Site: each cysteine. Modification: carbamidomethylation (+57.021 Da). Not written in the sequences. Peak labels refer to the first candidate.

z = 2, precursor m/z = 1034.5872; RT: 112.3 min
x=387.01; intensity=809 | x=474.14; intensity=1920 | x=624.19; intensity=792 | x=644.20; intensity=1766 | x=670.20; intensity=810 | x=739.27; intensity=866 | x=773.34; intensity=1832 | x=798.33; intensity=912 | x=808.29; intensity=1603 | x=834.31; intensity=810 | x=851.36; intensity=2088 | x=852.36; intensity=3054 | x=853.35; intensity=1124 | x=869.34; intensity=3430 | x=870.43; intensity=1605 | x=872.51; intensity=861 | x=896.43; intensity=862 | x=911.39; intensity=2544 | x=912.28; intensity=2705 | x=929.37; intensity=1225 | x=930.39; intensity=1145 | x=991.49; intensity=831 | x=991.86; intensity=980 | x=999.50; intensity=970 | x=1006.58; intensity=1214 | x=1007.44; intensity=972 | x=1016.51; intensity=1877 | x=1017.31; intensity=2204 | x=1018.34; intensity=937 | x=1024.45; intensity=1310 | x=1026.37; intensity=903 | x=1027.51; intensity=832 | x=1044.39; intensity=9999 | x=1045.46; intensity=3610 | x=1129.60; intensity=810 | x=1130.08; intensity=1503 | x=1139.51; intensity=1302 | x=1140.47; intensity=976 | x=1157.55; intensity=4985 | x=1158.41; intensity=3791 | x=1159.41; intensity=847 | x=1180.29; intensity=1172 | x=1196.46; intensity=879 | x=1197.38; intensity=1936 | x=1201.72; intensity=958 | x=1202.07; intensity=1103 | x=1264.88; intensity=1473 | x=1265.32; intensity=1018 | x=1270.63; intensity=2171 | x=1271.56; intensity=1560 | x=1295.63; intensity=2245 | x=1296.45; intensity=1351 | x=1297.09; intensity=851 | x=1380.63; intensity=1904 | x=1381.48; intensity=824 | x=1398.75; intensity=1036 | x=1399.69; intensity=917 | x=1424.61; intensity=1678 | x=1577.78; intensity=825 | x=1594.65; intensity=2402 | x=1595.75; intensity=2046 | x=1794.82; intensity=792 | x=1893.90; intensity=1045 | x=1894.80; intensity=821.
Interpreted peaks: {"y3": 387.01, "y4": 474.14, "y6": 644.20, "y7": 773.34, "y8": 872.51, "y9": 929.37, "y10": 1044.39, "y11": 1157.55, "y12": 1270.63, "y13": 1398.75, "b7": 670.20, "b8": 798.33, "b9": 911.39, "b10": 1024.45, "b11": 1139.51, "b12": 1196.46, "b13": 1295.63, "b14": 1424.61, "b16": 1594.65, "b18": 1794.82, "b19": 1893.90, "y13-H2O": 1380.63, "b16-NH3": 1577.78, "y10 13C": 1045.46, "y11 13C": 1158.41, "y12 13C": 1271.56, "b13 13C": 1296.45, "y13-H2O 13C": 1381.48, "y13 13C": 1399.69, "b16 13C": 1595.75, "b19 13C": 1894.80}
Rank 1: SGLVEALQLLN(+0.98)GVEGISIVR (very strong)
Elemental formula: C91H158N24O30
Monoisotopic mass: 2067.1576 Da
Intensity explained: 58%
Bonds covered: 12 of 19
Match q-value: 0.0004
Observed mass: 2067.160 Da

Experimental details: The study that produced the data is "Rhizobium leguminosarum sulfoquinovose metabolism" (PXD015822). Taxonomy: Rhizobium cf. leguminosarum. Recorded for this sample: material: whole cell lysate; treatment: sulfoquinovose. Protease used: trypsin. Spectra from LTQ Orbitrap Elite, fragmentation method CID. Low-resolution MS/MS; allow 0.5 m/z on fragment masses.